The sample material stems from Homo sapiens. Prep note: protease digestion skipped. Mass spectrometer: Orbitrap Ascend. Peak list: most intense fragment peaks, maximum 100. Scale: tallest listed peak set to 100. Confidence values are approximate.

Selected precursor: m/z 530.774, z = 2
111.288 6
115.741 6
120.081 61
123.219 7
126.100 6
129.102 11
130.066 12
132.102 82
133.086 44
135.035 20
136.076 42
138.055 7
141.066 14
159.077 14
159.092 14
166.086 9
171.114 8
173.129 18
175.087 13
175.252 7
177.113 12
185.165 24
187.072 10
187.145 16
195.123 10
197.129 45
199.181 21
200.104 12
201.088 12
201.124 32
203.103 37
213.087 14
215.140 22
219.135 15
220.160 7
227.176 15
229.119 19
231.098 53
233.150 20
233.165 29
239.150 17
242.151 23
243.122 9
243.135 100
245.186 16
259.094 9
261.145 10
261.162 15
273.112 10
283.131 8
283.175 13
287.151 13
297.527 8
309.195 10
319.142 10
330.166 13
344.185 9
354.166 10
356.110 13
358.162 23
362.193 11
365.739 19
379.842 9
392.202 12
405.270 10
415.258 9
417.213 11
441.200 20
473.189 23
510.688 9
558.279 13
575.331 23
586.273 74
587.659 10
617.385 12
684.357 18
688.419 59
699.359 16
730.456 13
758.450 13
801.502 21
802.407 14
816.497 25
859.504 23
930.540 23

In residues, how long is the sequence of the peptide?
9 residues.

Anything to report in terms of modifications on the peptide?
No, none.

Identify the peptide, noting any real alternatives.
VEEDIITEL - 99%

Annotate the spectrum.
  243.135 y2-H2O
  132.102 y1
  586.273 b5
  201.124 a2
  473.189 b4
  358.162 b3
  229.119 b2
  699.359 b6
  330.166 a3
  558.279 a5
  362.193 y3
  261.145 y2
  344.185 y3-H2O

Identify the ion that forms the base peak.
It is y2-H2O at m/z 243.135: the last 2 residues (EL), charge 1+ after loss of water.